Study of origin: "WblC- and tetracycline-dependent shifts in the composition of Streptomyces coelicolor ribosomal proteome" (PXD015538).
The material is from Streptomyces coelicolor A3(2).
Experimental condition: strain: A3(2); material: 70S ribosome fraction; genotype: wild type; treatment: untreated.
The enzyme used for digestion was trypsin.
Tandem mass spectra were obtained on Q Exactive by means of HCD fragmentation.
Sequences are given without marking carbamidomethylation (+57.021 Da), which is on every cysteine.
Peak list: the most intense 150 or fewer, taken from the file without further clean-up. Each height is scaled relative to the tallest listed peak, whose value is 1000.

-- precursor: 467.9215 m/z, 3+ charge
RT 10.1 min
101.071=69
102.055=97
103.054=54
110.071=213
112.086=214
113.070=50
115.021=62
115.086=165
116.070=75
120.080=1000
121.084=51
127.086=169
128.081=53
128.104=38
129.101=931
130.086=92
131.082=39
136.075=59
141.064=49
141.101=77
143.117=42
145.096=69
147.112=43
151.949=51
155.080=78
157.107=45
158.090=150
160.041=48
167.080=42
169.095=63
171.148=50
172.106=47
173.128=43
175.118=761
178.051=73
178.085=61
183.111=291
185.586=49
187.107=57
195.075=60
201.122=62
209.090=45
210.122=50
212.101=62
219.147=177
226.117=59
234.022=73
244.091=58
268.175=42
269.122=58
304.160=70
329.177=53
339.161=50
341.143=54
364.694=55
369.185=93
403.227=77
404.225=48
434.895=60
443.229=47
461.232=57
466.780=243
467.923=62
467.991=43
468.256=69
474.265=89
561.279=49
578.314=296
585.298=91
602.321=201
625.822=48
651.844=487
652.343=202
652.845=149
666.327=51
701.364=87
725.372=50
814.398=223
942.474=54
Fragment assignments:
m/z 120.080: immonium F
m/z 175.118: y1
m/z 651.844: y11²⁺
m/z 578.314: y10²⁺
m/z 814.398: y7
m/z 112.086: immonium R-NH3
m/z 652.343: y11²⁺ M+1
m/z 602.321: y5
m/z 219.147: a2
m/z 158.090: y1-NH3
m/z 652.845: y11²⁺ M+2
m/z 102.055: immonium E
m/z 585.298: y5-NH3
m/z 474.265: y4
m/z 403.227: y3
m/z 304.160: b3
m/z 101.071: immonium Q
m/z 468.256: precursor³⁺ M+1
m/z 467.923: precursor³⁺
m/z 244.091: internal DQ
m/z 341.143: internal PDQ
m/z 121.084: immonium F M+1
m/z 157.107: y1-H2O
Top hit: VFGRKPDQAVER
Conf.: secure
PTMs: none
Error: -7.0 ppm
Cleavages seen: 8 of 11
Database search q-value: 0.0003
Measured neutral mass: 1400.743 Da